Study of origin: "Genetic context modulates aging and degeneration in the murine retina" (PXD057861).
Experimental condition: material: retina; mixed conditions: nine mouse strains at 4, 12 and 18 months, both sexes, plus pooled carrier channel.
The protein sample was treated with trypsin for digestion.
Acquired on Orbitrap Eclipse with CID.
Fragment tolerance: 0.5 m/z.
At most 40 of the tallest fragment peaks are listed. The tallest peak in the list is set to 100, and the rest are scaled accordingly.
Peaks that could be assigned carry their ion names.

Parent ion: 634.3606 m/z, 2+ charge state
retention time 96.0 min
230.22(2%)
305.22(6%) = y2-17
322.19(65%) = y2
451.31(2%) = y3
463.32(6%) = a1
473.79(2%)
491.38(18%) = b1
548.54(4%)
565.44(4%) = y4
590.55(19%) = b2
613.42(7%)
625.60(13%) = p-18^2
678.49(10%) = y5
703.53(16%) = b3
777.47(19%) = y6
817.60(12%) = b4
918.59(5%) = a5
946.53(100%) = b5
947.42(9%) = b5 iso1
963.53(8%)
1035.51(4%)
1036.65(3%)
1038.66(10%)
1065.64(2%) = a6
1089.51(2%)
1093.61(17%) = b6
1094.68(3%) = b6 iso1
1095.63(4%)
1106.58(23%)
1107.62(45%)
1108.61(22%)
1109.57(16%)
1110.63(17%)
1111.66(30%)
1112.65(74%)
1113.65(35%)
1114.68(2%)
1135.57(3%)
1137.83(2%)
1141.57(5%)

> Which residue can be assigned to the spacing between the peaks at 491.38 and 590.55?
The step is 99.17; valine (V) has residue mass 99.07 and matches it.

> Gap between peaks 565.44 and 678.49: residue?
Observed 113.05, residue mass 113.08, matched to leucine or isoleucine (L/I).

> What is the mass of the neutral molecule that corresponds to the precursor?
1266.707 Da, i.e. (m/z − 1.00728) × 2.

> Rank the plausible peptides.
(+304.21)-WVLNEFR
Estimated probability: 0.99
Close rivals: none close

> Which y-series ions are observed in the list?
y2, y3, y4, y5 and y6.

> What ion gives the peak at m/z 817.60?
Peak at m/z 817.60, assigned b4: the first 4 residues (WVLN), charge 1+.